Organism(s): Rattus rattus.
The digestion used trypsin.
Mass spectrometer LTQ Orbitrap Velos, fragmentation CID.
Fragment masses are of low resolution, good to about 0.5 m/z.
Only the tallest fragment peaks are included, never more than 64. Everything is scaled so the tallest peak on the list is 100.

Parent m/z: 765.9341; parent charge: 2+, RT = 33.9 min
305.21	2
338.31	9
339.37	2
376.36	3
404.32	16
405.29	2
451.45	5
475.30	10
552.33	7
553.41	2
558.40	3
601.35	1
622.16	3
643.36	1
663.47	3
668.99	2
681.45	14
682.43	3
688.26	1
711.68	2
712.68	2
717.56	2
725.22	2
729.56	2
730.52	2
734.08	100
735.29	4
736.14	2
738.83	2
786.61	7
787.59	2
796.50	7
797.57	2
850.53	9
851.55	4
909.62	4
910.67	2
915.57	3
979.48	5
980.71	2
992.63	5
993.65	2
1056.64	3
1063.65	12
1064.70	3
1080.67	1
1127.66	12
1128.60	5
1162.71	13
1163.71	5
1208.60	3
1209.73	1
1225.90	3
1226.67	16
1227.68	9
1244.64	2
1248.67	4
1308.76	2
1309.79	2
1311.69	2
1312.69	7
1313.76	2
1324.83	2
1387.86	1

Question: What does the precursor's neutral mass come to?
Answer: (m/z − 1.00728) × 2 = 1529.854 Da.

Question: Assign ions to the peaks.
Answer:
451.45 y1 +K[+304.2054]
552.33 y2 +T
681.45 y3 +E
796.50 y4 +D
909.62 y5 +I
1056.64 y6 +M[+15.9949]
1127.66 y7 +A
404.32 b1 +[+304.2054]-V
475.30 b2 +A
850.53 b5 +M[+15.9949]ID
979.48 b6 +E
663.47 y3-H2O
376.36 a1
405.29 b1 isotope
553.41 y2 isotope
682.43 y3 isotope
797.57 y4 isotope
851.55 b5 isotope
910.67 y5 isotope
1128.60 y7 isotope

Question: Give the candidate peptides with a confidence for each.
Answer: [+304.2054]-VAM[+15.9949]IDETK[+304.2054]
Posterior probability: 99%
Lower-ranked matches: n/a

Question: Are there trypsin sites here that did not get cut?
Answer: No, none.

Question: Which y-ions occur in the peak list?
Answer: y1, y2, y3, y4, y5, y6 and y7.

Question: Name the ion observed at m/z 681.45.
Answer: The ion observed at m/z 681.45 is y3. It represents the last 3 residues (ETK), charge 1+.